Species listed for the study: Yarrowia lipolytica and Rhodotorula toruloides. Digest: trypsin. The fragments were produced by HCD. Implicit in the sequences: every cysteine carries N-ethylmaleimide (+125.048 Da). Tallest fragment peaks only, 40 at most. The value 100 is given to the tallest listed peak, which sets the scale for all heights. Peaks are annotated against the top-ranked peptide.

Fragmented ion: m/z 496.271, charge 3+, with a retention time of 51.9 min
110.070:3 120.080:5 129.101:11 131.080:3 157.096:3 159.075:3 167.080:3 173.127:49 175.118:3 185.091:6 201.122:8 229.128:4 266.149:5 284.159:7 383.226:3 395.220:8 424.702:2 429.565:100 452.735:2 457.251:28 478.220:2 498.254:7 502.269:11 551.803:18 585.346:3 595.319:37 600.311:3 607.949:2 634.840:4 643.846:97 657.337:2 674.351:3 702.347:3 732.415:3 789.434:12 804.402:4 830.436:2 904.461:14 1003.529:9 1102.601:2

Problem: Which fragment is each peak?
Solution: [(429.565, "y12^3+"), (643.846, "y12^2+"), (173.127, "a2"), (595.319, "y11^2+"), (457.251, "y4"), (551.803, "y10^2+"), (904.461, "y8"), (789.434, "y7"), (502.269, "y9^2+"), (1003.529, "y9"), (395.220, "y7^2+"), (201.122, "b2"), (498.254, "internal PSVVD"), (284.159, "internal PSV"), (185.091, "internal PS"), (120.080, "imm(F)"), (266.149, "internal PSV-H2O"), (634.840, "y12-H2O^2+"), (229.128, "y4^2+"), (175.118, "y1"), (585.346, "y5"), (157.096, "internal PS-CO"), (732.415, "y6"), (167.080, "internal PS-H2O"), (383.226, "internal PSVV"), (1102.601, "y10"), (452.735, "y8^2+")]

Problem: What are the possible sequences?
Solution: SIPSVVDGFKPGQR (confidence 99%)